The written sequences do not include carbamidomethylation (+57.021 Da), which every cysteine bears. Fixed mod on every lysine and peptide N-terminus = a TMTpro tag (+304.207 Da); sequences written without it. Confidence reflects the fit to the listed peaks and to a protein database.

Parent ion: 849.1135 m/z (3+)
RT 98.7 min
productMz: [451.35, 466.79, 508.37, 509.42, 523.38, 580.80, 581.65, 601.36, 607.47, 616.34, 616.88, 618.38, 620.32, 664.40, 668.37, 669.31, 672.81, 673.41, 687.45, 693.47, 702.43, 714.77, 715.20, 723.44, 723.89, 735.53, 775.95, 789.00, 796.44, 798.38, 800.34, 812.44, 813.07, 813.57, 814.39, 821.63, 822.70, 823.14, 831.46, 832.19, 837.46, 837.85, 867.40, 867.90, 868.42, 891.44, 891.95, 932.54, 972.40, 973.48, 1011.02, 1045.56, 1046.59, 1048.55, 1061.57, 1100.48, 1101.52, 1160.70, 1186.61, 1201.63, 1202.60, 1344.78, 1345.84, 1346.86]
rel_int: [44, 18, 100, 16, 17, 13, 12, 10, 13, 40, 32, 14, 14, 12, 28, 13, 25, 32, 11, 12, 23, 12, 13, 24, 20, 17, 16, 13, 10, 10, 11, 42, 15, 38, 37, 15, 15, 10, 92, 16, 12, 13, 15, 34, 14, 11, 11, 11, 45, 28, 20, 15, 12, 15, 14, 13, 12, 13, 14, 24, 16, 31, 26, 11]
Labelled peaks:
| m/z | ion |
|---|---|
| 451.35 | y1 |
| 508.37 | y2 |
| 668.37 | y3 |
| 812.44 | y5 |
| 972.40 | y6 |
| 1100.48 | y7 |
| 1201.63 | y8 |
| 693.47 | y10^2 |
| 618.38 | b3 |
| 932.54 | b6 |
| 1045.56 | b7 |
| 1160.70 | b8 |
| 616.34 | b9^2 |
| 1344.78 | b10 |
| 672.81 | b10^2 |
| 723.44 | b11^2 |
| 867.90 | b13^2 |
| 687.45 | b4-H2O |
| 607.47 | b9-H2O^2 |
| 601.36 | y8^2 or b3-NH3 |
| 509.42 | y2 isotope |
| 669.31 | y3 isotope |
| 973.48 | y6 isotope |
| 1046.59 | b7 isotope |
| 1202.60 | y8 isotope |
| 1345.84 | b10 isotope |
Shortlist:
* EALSQVLDAITQCGSCGK | 99%
Chemical formula: C94[13C]14H183N25[15N]4O36S2 | Theoretical neutral mass: 2544.3173 Da | Explained intensity: 49% | Bond coverage: 12 of 17 | Protein match: Kinase protein (KY5_6289, A0A291QIF5) | Position in protein: 304-321 | Taxon: Streptomyces formicae | Measured neutral mass: 2544.319 Da

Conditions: The sample under study is from Streptomyces formicae. Recorded for this sample: material: whole-cell biomass; medium: SFM agar; time: 5 days growth. Digested with trypsin. Instrument and fragmentation method: Orbitrap Eclipse, CID. Low-resolution MS/MS; allow 0.5 m/z on fragment masses.